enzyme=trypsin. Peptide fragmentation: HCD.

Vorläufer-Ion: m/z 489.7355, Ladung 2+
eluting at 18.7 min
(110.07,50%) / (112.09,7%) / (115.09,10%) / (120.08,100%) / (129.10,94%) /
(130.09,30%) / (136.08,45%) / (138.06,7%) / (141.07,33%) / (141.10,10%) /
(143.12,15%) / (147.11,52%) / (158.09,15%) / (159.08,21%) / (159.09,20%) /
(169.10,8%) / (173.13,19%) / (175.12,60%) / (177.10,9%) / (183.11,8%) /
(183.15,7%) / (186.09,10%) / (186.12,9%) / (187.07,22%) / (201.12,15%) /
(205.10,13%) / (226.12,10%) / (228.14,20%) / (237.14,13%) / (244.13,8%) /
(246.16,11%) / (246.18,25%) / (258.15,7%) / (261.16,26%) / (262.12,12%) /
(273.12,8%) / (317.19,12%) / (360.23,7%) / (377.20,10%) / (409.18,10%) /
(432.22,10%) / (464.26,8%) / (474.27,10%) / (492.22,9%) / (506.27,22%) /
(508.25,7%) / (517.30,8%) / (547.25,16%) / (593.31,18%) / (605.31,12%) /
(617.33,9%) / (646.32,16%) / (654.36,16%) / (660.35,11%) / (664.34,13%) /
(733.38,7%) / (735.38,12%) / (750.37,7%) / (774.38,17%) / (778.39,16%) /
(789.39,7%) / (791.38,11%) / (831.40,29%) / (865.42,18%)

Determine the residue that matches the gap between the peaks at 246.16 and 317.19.
The residue matching the gap of 71.03 is alanine (A), residue mass 71.04.

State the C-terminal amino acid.
The residue is arginine (R).

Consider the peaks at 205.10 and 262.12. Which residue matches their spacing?
The separation is 57.02, consistent with glycine (G) at residue mass 57.02.

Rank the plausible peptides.
FGGAVDDAAR
Confidence: 0.99
Runners-up: none

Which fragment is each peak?
imm R-NH3 at 112.09, imm F at 120.08, y1-NH3 at 158.09, y1 at 175.12, a2 at 177.10, int. GGA at 186.09, b2 at 205.10, int. GAV at 228.14, y2 at 246.16, b3 at 262.12, y3 at 317.19, b5 at 432.22, b6 at 547.25, y6 at 646.32, y8 at 774.38, y9 at 831.40